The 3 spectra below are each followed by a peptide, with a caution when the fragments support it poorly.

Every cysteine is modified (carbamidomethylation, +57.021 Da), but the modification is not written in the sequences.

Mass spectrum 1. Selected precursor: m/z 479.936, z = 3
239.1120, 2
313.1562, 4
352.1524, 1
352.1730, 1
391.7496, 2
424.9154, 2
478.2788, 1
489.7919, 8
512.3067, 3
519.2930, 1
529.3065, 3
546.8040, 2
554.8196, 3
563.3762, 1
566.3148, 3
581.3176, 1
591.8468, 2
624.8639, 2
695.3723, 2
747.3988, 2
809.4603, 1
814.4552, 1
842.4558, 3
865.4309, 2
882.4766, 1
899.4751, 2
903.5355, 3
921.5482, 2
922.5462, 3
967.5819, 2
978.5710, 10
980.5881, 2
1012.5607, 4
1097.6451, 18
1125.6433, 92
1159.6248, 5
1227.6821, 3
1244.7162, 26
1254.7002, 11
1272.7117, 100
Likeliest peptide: KHTGGK[+86.0368]ILGFFF
ID confidence: very weak
Next best: K[+86.0368]HTGGKILGFFF [very weak]
The peaks do not settle the modification site.
Annotation under the best match: 239.1120 [internal-HT]; 313.1562 [y2]; 489.7919 [b9^2]; 554.8196 [b10-NH3^2]; 695.3723 [b6]; 903.5355 [b8-H2O]; 921.5482 [b8]; 978.5710 [b9]; 1097.6451 [a10]; 1125.6433 [b10]; 1244.7162 [a11]; 1254.7002 [b11-H2O]; 1272.7117 [b11]

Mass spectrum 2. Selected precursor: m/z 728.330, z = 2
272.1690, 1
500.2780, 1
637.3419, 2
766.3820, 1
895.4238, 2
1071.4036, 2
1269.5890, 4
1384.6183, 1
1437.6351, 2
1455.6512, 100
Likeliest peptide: ADCK[+86.0368]EEHDIPR
ID confidence: weak
Next best: n/a
Annotation: 272.1690 [y2]; 500.2780 [y4]; 637.3419 [y5]; 766.3820 [y6]; 895.4238 [y7]; 1071.4036 [b8]; 1269.5890 [y9]; 1384.6183 [y10]; 1455.6512 [p]

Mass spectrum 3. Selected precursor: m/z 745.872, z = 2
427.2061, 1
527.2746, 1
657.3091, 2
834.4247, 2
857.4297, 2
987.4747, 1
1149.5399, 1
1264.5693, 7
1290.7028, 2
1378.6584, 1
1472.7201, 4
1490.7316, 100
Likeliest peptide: LIDYEK[+72.0211]MVDHR
ID confidence: weak
Next best: n/a
Annotation: 427.2061 [y3]; 657.3091 [y5]; 834.4247 [b6]; 857.4297 [y6]; 1149.5399 [y8]; 1264.5693 [y9]; 1490.7316 [p]

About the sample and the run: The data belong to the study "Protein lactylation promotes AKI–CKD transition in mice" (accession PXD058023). The specimen is from Mus musculus. Kidney tissue ground in liquid nitrogen and lysed in 8 M urea with deacetylase inhibitors (NAM, TSA). Proteins reduced with DTT, alkylated with iodoacetamide and digested with trypsin. Lactyl-lysine peptides enriched, analysed by LC-MS/MS on a timsTOF Pro. Digest: trypsin. Data acquired on timsTOF Pro. Processing: isotope clusters collapsed and converted to charge 1; other peaks left as measured.